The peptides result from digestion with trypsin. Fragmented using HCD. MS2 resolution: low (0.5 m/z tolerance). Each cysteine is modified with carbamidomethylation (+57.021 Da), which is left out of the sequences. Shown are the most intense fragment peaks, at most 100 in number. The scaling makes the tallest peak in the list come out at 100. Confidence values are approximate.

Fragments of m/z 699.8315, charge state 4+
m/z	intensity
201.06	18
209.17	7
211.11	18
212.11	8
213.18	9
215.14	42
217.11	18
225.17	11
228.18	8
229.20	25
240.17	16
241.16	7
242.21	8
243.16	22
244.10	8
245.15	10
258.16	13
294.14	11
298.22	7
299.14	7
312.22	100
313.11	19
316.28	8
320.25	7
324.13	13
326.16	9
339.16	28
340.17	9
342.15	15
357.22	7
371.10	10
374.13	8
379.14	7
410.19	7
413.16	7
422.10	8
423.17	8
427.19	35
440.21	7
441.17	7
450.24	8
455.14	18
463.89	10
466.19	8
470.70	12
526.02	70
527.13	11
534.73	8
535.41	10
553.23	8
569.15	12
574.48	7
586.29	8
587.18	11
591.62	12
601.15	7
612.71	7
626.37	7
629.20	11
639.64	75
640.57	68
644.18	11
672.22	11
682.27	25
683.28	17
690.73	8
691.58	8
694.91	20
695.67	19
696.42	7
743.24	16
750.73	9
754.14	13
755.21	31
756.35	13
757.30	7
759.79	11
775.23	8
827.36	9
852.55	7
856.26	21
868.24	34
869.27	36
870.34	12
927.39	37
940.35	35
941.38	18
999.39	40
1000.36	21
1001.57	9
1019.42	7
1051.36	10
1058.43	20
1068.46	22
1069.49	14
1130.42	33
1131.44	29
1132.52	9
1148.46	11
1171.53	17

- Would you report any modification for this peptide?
  Modifications to report: none.

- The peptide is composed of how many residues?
  The peptide has 23 residues.

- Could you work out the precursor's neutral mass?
  Take the m/z, subtract 1.00728, multiply what remains by 4, and you get 2795.297 Da.

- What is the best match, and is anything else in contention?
    ELDDYHLMMIEQPLQADDIVDHR (99%)

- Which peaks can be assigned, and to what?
  a2 (215.14), b2-H2O (225.17), b2 (243.16), y2-H2O (294.14), y2 (312.22), y5++ (320.25), y3-NH3 (410.19), y3 (427.19), b4-H2O (455.14), y8++ (470.70), y4 (526.02), y4 isotope (527.13), y9++ (534.73), y11++ or y5 (639.64), b6-H2O (755.21), b6-H2O isotope (756.35), y7 (869.27), y7 isotope (870.34), y8 (940.35), y8 isotope (941.38), b8-H2O (999.39), b8-H2O isotope (1000.36), y9 (1068.46), y9 isotope (1069.49), b9-H2O (1130.42), b9-H2O isotope (1131.44), b9 (1148.46)

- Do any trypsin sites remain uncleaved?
  No missed cleavages.